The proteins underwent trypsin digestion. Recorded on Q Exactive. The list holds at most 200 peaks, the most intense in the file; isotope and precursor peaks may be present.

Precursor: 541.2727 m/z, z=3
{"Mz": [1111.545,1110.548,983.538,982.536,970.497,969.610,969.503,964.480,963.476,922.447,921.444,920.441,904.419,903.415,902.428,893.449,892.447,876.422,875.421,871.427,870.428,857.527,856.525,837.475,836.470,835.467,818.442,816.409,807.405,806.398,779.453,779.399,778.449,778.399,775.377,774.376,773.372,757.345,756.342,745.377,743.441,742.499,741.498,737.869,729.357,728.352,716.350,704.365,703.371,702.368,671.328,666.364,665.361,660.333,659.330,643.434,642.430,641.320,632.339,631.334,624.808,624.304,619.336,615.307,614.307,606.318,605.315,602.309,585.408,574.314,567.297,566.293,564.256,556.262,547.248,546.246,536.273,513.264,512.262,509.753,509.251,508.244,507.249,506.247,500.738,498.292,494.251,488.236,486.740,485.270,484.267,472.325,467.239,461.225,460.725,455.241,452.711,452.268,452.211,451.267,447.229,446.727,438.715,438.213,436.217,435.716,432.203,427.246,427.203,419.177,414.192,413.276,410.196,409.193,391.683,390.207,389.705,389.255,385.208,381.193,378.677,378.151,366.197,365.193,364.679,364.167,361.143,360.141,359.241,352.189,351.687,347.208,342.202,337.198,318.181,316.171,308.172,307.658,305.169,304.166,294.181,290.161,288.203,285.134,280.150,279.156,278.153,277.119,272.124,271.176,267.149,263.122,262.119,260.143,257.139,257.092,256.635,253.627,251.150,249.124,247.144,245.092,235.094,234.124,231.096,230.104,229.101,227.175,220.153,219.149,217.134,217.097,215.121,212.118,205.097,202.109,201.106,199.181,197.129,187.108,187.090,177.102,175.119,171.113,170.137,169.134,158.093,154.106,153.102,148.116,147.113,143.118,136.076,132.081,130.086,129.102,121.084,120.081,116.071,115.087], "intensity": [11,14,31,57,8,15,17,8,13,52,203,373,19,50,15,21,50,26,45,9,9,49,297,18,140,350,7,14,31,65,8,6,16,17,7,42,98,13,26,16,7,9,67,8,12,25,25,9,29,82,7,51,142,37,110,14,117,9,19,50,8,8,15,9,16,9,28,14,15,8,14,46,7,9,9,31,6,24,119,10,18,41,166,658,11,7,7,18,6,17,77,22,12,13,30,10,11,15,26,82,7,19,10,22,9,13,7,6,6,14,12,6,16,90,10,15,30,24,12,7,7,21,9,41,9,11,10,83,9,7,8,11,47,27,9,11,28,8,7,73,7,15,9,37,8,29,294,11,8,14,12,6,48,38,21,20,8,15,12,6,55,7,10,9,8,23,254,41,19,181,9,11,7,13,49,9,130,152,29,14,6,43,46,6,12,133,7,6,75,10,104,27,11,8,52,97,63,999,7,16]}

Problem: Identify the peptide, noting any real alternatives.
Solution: FGGLHFFNPVPMMK
Posterior probability: 99%
Competing matches: n/a

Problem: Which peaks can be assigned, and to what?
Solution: 120.081 immonium F, 121.084 immonium F isotope, 129.102 y1-H2O, 130.086 y1-NH3, 143.118 int GL-CO, 147.113 y1, 148.116 y1 isotope, 169.134 int PV-CO, 170.137 int PV-CO isotope, 171.113 int GL, 177.102 a2, 197.129 int PV, 201.106 int PM-CO, 202.109 int PM-CO isotope, 205.097 b2, 229.101 int PM, 230.104 int PM isotope, 234.124 a3, 251.150 int LH, 253.627 y4²⁺, 256.635 b5²⁺, 257.139 int HF-CO, 260.143 y2-H2O, 262.119 b3, 263.122 b3 isotope, 278.153 y2, 279.156 y2 isotope, 285.134 int HF, 294.181 int PVP, 308.172 int GLH, 351.687 y6²⁺, 352.189 y6²⁺ isotope, 360.141 int PMM, 361.143 int PMM isotope, 365.193 int GGLH, 366.197 int GGLH isotope, 409.193 y3, 410.196 y3 isotope, 432.203 int HFF, 452.211 b8-NH3²⁺, 452.711 b8-NH3²⁺ isotope, 455.241 int GLHF, 460.725 b8²⁺, 461.225 b8²⁺ isotope, 484.267 a5, 485.270 a5 isotope, 488.236 y4-H2O, 494.251 b5-H2O, 500.738 b9-NH3²⁺, 506.247 y4, 507.249 y4 isotope, 512.262 b5, 513.264 b5 isotope, 546.246 int HFFN, 547.248 int HFFN isotope, 556.262 int PVPMM, 605.315 y5, 606.318 y5 isotope, 624.304 y10²⁺, 624.808 y10²⁺ isotope, 631.334 a6, 632.339 a6 isotope, 641.320 b6-H2O, 659.330 b6, 660.333 b6 isotope, 702.368 y6, 703.371 y6 isotope, 737.869 y13²⁺, 778.399 a7, 779.399 a7 isotope, 806.398 b7, 807.405 b7 isotope, 816.409 y7, 892.447 a8, 893.449 a8 isotope, 902.428 b8-H2O, 903.415 b8-NH3, 904.419 b8-NH3 isotope, 920.441 b8, 921.444 b8 isotope, 922.447 b8 2nd isotope, 963.476 y8, 964.480 y8 isotope, 1110.548 y9, 1111.545 y9 isotope